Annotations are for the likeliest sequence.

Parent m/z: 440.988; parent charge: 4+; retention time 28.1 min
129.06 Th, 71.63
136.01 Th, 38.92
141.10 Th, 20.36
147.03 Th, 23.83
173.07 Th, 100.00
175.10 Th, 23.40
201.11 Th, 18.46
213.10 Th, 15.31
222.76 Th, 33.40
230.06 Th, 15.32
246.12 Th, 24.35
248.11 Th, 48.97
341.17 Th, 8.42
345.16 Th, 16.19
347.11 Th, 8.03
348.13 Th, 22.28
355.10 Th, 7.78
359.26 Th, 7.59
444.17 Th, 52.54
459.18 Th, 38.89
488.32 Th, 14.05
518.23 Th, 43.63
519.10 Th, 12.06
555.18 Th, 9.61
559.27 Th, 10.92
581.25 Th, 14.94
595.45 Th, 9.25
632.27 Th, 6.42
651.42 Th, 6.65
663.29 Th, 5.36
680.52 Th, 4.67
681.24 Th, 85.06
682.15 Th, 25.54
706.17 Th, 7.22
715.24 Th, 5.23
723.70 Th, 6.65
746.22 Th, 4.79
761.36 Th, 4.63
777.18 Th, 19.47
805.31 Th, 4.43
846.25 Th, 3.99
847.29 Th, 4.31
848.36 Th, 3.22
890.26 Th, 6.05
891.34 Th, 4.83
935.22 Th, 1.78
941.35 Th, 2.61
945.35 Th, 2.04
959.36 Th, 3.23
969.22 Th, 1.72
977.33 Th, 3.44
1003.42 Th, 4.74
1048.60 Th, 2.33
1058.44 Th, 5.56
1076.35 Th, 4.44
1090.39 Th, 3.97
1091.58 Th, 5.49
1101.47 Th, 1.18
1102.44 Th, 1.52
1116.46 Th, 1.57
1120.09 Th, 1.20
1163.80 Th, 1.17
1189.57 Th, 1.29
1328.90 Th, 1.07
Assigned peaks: y3^2+ (173.07), b4 (444.17), y4 (459.18), b4^2+ (222.76), y2 (246.12), y1 (175.10), y3 (345.16), y4^2+ (230.06), b8^2+ (488.32), b10^2+ (595.45), y12^2+ (723.70), b9-18 (1058.44), b9 (1076.35), b7 (846.25), b10 (1189.57)
Peptide matches:
1. VSKEMDRETLINVAR - 0.99
Mods: none; Calculated monoisotopic mass: 1759.9251 Da; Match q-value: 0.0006; Neutral mass: 1759.923 Da; Residues whose order the peaks leave open: V1-K3, M5-R7

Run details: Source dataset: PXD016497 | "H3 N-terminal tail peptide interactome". The material is from Xenopus laevis. Recorded for this sample: material: egg extract; extract: biotinylated H3.3 N-terminal tail peptide pull-down, streptavidin beads. Peptides were produced with trypsin as the protease. Instrument and fragmentation method: Orbitrap Fusion, HCD. Fragment tolerance: 0.5 m/z.